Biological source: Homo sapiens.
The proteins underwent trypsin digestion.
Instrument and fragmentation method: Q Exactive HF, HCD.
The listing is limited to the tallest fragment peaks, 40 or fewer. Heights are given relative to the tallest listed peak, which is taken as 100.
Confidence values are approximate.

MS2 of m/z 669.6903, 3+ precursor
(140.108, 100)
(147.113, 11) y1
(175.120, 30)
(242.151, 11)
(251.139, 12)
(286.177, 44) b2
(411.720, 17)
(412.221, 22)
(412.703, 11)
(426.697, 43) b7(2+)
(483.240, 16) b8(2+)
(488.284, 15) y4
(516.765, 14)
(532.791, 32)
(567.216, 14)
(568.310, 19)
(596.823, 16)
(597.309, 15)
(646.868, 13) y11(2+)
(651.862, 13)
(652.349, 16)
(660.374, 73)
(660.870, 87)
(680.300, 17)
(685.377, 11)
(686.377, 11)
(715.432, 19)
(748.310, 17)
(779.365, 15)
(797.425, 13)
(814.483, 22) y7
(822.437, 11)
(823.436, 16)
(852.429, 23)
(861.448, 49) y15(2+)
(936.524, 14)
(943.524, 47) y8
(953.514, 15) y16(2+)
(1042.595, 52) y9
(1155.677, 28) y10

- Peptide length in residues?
  17 residues long.

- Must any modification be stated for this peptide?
  Yes, it has propionylation on K2.

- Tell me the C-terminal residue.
  K, that is, lysine.

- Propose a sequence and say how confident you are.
  TK[+56.0262]ENDAHLVEVNLNNIK (prob. 90%)

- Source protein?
  Tropomodulin-3 (TMOD3, Q9NYL9), residues 193 to 209.

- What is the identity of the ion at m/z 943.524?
  m/z 943.524: y8, the last 8 residues (EVNLNNIK), charge 1+.